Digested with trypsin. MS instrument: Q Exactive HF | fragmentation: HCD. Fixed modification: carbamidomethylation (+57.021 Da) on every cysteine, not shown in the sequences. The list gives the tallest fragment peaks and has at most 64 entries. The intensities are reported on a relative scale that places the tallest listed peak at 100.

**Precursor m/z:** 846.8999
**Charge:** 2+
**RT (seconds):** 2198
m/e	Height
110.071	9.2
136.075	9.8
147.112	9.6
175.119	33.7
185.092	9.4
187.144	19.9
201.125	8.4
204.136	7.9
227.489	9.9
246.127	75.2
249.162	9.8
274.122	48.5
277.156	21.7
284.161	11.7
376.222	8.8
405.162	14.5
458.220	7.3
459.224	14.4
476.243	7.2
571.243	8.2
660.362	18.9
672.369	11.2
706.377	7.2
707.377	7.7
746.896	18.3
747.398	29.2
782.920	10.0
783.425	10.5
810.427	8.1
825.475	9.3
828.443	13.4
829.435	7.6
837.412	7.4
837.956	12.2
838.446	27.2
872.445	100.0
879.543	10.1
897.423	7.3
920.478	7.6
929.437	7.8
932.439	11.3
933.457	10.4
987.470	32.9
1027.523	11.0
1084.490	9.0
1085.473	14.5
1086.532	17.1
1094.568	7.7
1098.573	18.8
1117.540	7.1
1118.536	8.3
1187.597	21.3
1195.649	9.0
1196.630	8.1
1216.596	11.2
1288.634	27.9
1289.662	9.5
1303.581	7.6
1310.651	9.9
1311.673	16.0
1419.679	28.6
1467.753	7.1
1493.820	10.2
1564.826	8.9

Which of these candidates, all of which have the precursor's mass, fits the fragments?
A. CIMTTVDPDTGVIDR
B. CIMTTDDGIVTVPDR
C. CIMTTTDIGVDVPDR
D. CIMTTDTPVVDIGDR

A, that is, CIMTTVDPDTGVIDR.

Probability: 0.99
Explained peaks:
y1 +R 175.119
y6 660.362
y8 +PD 872.445
y9 +D 987.470
y10 +V 1086.532
y11 +T 1187.597
y12 +T 1288.634
y13 +M 1419.679
b2 +CI 274.122
b3 +M 405.162
a2 246.127
internal TV 201.125